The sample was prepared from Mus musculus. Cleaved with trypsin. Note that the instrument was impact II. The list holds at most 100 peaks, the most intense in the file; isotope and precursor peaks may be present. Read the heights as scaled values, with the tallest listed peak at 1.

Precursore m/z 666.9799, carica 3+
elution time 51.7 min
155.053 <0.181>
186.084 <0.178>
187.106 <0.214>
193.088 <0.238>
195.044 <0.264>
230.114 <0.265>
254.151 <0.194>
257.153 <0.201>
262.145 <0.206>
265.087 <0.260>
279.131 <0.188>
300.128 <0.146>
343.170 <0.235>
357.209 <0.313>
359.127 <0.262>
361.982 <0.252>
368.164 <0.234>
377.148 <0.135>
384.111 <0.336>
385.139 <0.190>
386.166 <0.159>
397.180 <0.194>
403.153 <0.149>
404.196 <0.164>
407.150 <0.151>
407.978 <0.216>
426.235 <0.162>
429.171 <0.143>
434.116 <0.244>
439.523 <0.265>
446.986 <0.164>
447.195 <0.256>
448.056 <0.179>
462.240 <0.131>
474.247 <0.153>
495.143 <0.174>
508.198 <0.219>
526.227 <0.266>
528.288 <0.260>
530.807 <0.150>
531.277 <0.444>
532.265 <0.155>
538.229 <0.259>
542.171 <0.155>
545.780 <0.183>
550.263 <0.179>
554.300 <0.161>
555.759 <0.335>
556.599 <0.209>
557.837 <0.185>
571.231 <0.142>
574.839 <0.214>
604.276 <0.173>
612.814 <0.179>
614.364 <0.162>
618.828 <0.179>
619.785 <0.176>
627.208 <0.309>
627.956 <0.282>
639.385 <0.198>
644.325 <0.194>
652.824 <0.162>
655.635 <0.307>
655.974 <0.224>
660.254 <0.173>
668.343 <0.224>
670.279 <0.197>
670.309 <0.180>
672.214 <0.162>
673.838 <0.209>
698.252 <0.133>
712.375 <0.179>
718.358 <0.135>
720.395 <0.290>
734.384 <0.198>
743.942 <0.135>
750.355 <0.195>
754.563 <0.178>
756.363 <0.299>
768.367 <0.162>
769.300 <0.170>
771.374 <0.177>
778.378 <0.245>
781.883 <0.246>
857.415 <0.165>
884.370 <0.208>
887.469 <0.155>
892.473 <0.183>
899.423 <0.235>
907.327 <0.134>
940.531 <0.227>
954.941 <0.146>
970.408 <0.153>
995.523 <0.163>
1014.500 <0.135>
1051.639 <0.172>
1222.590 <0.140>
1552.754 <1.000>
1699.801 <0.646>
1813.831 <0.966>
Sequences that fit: unidentified
Neutral mass: 1997.918 Da